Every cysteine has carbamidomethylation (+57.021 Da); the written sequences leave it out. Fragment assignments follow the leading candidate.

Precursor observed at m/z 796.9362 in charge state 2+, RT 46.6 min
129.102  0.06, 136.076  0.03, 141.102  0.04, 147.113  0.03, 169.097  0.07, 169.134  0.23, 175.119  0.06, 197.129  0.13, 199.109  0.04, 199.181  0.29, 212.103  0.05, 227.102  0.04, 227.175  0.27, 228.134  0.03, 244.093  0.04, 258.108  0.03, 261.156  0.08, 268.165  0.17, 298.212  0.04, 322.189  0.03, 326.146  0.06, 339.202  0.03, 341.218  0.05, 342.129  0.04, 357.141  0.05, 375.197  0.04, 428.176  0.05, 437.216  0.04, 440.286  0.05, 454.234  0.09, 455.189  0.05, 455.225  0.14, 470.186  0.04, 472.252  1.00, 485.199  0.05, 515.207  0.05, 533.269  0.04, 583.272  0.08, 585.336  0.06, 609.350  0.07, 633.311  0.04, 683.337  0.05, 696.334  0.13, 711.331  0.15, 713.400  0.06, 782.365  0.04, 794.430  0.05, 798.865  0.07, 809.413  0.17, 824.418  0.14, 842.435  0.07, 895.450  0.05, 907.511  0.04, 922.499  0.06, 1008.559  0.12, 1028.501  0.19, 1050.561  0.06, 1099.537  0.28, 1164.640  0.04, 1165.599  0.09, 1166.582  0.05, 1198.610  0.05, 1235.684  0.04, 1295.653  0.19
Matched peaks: y1 +K at 147.113, y2 +N at 261.156, y3 +N at 375.197, y4 +P at 472.252, y5 +I at 585.336, y7 +GA at 713.400, y8 +E at 842.435, y10 +GE at 1028.501, y11 +A at 1099.537, y12 +V at 1198.610, y13 +P at 1295.653, b2 +LI at 227.175, b3 +A at 298.212, y1-H2O at 129.102, y4-NH3 at 455.225, y8-H2O at 824.418, a2 at 199.181, internal-AP-CO at 141.102, internal-AP at 169.097, internal-PV-CO at 169.134, internal-PV at 197.129, internal-PN at 212.103, internal-VAG at 228.134, internal-AGE at 258.108, internal-APV at 268.165, internal-PNN at 326.146, internal-APVA at 339.202, internal-PVAGEE at 583.272
What it could be: {"LIAPVAGEEGAIPNNK": "99%"}
Elemental formula: C70H117N19O23
Precursor error: +0.5 ppm
Share of listed intensity explained: 65%
Cleavages seen: 12 of 15
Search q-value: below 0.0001
From protein: L-lactate dehydrogenase (JEQ12_014878, A0A6P7DY93)
Position in protein: 8-23
Organism: Ovis aries
Measured neutral mass: 1591.858 Da

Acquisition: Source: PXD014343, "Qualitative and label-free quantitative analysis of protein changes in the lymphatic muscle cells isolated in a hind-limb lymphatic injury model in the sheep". Derived from Ovis aries. Conditions of this sample: material: primary lymphatic muscle cells (cultured); medium: DMEM high glucose with 10% fetal bovine serum; pooling: cells pooled from three sheep by leg of origin. The protease here was trypsin. Measured on Q Exactive.